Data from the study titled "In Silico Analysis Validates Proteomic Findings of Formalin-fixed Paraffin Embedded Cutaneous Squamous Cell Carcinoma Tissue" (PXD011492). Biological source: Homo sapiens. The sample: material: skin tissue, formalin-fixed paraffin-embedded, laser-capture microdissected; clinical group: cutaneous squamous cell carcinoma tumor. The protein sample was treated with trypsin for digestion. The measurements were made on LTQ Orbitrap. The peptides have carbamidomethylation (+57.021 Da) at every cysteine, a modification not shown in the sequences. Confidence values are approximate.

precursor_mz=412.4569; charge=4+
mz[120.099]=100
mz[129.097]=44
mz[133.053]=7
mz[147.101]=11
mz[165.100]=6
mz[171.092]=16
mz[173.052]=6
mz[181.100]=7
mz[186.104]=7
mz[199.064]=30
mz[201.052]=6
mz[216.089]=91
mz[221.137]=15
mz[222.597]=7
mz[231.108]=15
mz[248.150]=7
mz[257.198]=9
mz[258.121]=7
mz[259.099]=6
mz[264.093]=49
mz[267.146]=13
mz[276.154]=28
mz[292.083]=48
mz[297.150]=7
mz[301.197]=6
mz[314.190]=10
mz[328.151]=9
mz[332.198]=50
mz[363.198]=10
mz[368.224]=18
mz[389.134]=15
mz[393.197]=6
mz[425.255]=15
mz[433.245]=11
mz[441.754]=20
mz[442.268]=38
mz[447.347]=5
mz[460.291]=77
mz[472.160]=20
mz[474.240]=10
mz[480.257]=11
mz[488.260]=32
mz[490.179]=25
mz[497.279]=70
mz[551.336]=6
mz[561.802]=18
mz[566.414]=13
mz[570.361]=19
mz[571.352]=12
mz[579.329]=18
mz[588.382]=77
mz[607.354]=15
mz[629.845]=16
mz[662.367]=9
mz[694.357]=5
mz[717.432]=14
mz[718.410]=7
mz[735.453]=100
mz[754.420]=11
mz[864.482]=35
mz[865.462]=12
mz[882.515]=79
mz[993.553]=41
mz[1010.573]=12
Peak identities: 332.20: y3; 460.29: y4; 588.38: y5; 735.45: y6; 368.22: y6++; 882.52: y7; 1010.57: y8; 579.33: y9++; 629.85: y10++; 292.08: b2; 389.13: b3; 490.18: b4; 571.35: y5-NH3; 433.25: y7-NH3++; 993.55: y8-NH3; 497.28: y8-NH3++; 472.16: b4-H2O; 257.20: KK internal; 551.34: FFKK internal
Putative IDs:
1. CMPTFQFFKKGQK 99%
Modifications: only the fixed ones
Chemical formula: C76H115N19O18S2
Cleavages seen: 9 of 12
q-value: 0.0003
Protein match: Thioredoxin (TXN, P10599)
Protein's organism: Homo sapiens